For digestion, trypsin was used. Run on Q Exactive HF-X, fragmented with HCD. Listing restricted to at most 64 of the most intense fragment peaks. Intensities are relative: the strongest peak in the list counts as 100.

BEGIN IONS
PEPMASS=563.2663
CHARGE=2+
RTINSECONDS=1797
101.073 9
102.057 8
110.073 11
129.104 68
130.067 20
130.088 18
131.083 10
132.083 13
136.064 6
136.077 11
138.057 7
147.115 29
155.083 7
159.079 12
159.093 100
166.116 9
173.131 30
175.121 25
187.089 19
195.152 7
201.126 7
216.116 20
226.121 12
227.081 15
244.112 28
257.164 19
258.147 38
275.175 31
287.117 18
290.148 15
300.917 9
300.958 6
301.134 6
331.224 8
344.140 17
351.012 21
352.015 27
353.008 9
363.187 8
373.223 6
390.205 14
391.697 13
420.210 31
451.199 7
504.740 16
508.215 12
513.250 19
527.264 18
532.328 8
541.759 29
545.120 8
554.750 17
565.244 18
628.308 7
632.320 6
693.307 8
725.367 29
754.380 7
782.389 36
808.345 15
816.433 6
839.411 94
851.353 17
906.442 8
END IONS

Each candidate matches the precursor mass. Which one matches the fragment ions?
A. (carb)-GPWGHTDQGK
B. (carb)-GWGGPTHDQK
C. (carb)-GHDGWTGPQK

Best fit: B
Number of matched b and y ions: 2 for A, 15 for B and 4 for C.

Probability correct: 90%
Annotated peaks:
- 159.093: Imm-W
- 839.411: y8
- 129.104: y1-H2O
- 258.147: y2-NH3
- 782.389: y7
- 275.175: y2
- 420.210: y8++
- 147.115: y1
- 725.367: y6
- 244.112: internal WG
- 216.116: internal WG-CO
- 257.164: y2-H2O
- 513.250: y9++
- 130.088: y1-NH3
- 527.264: y4
- 287.117: b2
- 851.353: b8
- 554.750: precursor-NH3++
- 344.140: b3
- 504.740: y9-NH3++
- 390.205: y3
- 391.697: y7++
- 110.073: Imm-H
- 101.073: Imm-Q
- 363.187: y6++
- 451.199: internal PTHD
- 628.308: y5
- 155.083: internal GP
- 301.134: internal WGG